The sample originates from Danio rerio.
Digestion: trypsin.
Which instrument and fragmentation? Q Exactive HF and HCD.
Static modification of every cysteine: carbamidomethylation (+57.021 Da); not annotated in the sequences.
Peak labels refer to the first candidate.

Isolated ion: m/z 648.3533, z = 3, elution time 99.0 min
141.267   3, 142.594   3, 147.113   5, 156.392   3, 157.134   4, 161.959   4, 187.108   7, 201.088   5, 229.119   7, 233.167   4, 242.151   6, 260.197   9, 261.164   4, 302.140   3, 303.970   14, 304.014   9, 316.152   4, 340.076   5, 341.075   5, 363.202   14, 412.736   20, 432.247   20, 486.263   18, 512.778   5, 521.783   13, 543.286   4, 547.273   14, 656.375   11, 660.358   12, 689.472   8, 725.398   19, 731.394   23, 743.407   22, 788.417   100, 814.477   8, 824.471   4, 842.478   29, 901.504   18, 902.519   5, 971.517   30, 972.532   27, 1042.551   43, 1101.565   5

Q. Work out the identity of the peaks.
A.
y1 147.113
int. SV 187.108
int. EA 201.088
int. VE 229.119
int. ALG 242.151
y2 260.197
int. SVE 316.152
b7-18^2 363.202
b8-18^2 412.736
y4 432.247
b9^2 486.263
b10-18^2 512.778
b10^2 521.783
b5 543.286
y5 547.273
b6 656.375
y6 660.358
b7-18 725.398
y7 731.394
b7 743.407
y8 788.417
a8 814.477
b8-18 824.471
b8 842.478
y9 901.504
b9 971.517
y10 972.532
b10 1042.551
y11 1101.565

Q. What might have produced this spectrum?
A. RGIESLSVEALGALDGDLK
Probability: 99%

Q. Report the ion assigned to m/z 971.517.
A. m/z 971.517 is identified as b9, representing the first 9 residues (RGIESLSVE), charge 1+.

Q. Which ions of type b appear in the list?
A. b5, b6, b7, b8, b9 and b10.

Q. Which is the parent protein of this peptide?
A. creatine kinase (ckbb, Q8AY63), residues 152 to 170.

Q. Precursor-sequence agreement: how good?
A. Using the theoretical m/z of 648.3530, one obtains an error of +0.5 ppm.